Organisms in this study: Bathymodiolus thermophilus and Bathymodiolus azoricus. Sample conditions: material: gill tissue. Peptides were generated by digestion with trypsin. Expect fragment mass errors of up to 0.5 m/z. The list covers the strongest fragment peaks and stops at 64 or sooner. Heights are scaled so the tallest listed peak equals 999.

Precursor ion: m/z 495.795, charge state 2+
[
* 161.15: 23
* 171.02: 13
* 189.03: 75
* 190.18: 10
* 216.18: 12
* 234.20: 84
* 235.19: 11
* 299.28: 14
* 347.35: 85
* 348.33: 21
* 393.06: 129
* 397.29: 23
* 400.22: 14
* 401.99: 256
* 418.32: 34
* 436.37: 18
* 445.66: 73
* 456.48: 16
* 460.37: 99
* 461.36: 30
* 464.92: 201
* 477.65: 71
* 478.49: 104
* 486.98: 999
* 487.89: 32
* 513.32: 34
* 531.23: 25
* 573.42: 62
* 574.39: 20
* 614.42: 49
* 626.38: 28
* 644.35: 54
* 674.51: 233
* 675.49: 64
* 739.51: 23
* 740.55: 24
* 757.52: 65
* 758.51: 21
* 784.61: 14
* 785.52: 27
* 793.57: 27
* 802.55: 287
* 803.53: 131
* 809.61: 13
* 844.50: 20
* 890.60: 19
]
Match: TSQTLLISK [0.99]
PTMs: none | Backbone bonds with an ion: 7 of 8 | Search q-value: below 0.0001 | Observed mass: 989.575 Da | Residues the ladder does not order: T1-S2
Fragment ions: a2 = 161.15; b2 = 189.03; y2 = 234.20; y3 = 347.35; y7-18^2 = 393.06; b4-18 = 400.22; y7^2 = 401.99; b4 = 418.32; y4 = 460.37; y4 isotope = 461.36; prec-18^2 = 486.98; b5-18 = 513.32; b5 = 531.23; y5 = 573.42; y5 isotope = 574.39; b6-18 = 626.38; b6 = 644.35; y6 = 674.51; y6 isotope = 675.49; b7-18 = 739.51; b7-17 = 740.55; b7 = 757.52; b7 isotope = 758.51; y7-17 = 785.52; y7 = 802.55; y7 isotope = 803.53; b8 = 844.50